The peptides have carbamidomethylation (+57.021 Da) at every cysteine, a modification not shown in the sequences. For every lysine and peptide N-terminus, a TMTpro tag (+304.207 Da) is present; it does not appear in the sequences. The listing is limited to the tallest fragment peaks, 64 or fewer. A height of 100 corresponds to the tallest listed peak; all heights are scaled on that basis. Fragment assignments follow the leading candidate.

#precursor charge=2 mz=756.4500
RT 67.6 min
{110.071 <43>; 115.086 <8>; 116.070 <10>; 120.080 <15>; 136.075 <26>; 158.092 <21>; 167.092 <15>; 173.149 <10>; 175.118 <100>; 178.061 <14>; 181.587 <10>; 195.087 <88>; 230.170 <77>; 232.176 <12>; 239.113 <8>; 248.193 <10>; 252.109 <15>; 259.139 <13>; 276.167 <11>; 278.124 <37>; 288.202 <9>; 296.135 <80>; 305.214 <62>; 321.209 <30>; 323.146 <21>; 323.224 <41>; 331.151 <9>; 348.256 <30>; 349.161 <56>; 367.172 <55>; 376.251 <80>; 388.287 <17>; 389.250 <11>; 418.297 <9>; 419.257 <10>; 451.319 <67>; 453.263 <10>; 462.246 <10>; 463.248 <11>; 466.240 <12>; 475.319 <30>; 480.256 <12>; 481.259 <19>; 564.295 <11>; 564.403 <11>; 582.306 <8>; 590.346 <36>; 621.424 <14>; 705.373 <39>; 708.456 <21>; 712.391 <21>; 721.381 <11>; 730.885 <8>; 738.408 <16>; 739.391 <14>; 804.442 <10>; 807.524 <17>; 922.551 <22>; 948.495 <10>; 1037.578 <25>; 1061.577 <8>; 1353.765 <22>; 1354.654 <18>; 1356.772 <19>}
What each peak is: 305.214 (tag ion) | 348.256 (a1) | 376.251 (b1) | 451.319 (y1) | 453.263 (y6-17^2+) | 475.319 (b2) | 564.403 (y2) | 590.346 (b3) | 621.424 (y3) | 705.373 (b4) | 708.456 (y4) | 804.442 (b5) | 807.524 (y5) | 922.551 (y6) | 948.495 (b7) | 1037.578 (y7) | 1061.577 (b8)
Assignment: AVN(deam)DVSGLK, 0.99
Modified residues: deamidation on N3
Elemental formula: C54[13C]14H116N12[15N]4O21
Precursor mass error: +0.2 ppm
Matched intensity: 31%
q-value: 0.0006

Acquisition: The sample derives from Mus musculus. Conditions of this sample: material: chondrocytes; extract: total protein (unenriched); fraction: 01. Peptides were produced with trypsin as the protease. Data acquired on Orbitrap Fusion Lumos.